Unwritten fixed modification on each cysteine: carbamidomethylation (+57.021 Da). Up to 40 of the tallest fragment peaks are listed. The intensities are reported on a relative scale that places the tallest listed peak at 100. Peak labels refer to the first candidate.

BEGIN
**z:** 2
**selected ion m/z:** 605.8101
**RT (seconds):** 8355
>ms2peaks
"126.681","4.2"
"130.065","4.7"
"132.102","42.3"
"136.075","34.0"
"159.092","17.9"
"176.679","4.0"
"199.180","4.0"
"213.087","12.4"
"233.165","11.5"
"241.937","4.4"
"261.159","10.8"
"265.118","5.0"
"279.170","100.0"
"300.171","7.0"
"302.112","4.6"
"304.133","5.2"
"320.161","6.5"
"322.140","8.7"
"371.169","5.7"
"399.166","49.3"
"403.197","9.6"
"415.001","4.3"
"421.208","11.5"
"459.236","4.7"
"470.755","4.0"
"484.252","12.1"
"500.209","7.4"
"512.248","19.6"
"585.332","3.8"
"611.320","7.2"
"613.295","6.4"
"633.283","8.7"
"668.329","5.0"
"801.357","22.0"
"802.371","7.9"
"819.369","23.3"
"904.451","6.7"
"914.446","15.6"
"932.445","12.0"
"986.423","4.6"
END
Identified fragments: 132.102 = y1 +L; 279.170 = y2 +F; 320.161 = b3 +VGY; 421.208 = b4 +T; 633.283 = b6 +PD; 819.369 = b7 +W; 932.445 = b8 +I; 261.159 = y2-H2O; 403.197 = b4-H2O; 801.357 = b7-H2O; 914.446 = b8-H2O; 904.451 = a8; 213.087 = int PD; 265.118 = int YT; 300.171 = int WI; 302.112 = int DW; 322.140 = int GYT; 399.166 = int PDW; 512.248 = int PDWI; 136.075 = immonium Y; 159.092 = immonium W
Possible identities:
- VGYTPDWIFL | 99%
Monoisotopic mass: 1209.6070 Da
Precursor mass error: -1.1 ppm
Matched intensity: 79%
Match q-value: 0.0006
Precursor neutral mass: 1209.606 Da
Cleavage: one end was not made by the enzyme

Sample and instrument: The sample derives from Cricetulus griseus. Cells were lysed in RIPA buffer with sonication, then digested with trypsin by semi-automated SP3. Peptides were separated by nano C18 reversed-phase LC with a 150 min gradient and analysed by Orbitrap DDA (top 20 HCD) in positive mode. Experimental condition: strain: CHO-K1 (monoclonal antibody producing); material: cells; medium: SFM-II; treatment: 37 °C (no shift). Enzyme used for proteolysis: trypsin. Instrument used: Orbitrap Eclipse. Fragmentation used: HCD.